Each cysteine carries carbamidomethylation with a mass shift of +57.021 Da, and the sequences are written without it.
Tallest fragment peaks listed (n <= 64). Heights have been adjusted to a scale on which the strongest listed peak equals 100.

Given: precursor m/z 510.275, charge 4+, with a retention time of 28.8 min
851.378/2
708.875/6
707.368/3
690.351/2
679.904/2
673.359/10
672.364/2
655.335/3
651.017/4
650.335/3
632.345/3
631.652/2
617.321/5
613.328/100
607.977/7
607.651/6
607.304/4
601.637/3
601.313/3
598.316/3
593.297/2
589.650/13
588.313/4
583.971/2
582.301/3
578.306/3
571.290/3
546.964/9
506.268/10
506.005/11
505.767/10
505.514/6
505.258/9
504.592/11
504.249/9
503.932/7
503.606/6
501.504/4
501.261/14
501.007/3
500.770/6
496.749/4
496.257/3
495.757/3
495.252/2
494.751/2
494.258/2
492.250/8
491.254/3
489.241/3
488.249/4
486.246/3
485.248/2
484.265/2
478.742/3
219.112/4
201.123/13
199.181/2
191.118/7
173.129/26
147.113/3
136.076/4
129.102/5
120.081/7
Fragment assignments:
y1 +K 147.113
y15+++ 546.964
y16+++ +Q 589.650
y17+++ +A 613.328
y18+++ +L 651.017
b2 +SL 201.123
b14+++ 503.606
b17+++ +QPS 607.651
y1-H2O 129.102
b6-H2O 496.257
a2 173.129
Sequence: SLAQGGRTIICTIHQPSAK - 0.70

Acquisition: Conditions of this sample: run type: standard. The experiment used HCD for fragmentation. Origin: chemical peptide synthesis.